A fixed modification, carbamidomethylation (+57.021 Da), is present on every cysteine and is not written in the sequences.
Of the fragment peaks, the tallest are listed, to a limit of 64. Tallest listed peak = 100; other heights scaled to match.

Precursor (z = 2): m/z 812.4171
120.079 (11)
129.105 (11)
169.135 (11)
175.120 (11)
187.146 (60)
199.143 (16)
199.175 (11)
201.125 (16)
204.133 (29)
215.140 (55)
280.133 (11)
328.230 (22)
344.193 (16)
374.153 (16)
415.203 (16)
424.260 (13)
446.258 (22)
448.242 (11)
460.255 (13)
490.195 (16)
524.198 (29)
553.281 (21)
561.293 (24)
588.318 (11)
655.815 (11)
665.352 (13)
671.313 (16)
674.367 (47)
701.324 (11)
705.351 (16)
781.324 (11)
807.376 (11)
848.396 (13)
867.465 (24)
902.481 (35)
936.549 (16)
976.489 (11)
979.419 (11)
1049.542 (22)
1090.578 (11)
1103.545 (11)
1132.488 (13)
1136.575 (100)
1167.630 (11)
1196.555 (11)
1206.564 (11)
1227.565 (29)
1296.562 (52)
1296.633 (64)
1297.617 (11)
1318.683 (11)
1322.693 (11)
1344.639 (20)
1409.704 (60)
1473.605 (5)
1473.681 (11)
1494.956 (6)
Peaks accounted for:
204.133,y2 +GK
446.258,y4 +EL
561.293,y5 +D
674.367,y6 +L
902.481,y8 +EV
1049.542,y9 +F
1136.575,y10 +S
1296.633,y11 +C
1409.704,y12 +L
705.351,y12(2+)
215.140,b2 +TL
187.146,a2
120.079,immonium F
Call: TLLCSFEVLDELGK 0.99
Calculated monoisotopic mass: 1622.8226 Da
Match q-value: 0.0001
Order taken from the database: T1-L2, E7-V8, E11-L12, G13-K14

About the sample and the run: Species sampled: Sus scrofa domesticus. Recorded for this sample: material: spermatozoa. Digestion protease: trypsin. The peptides were measured on TripleTOF 5600.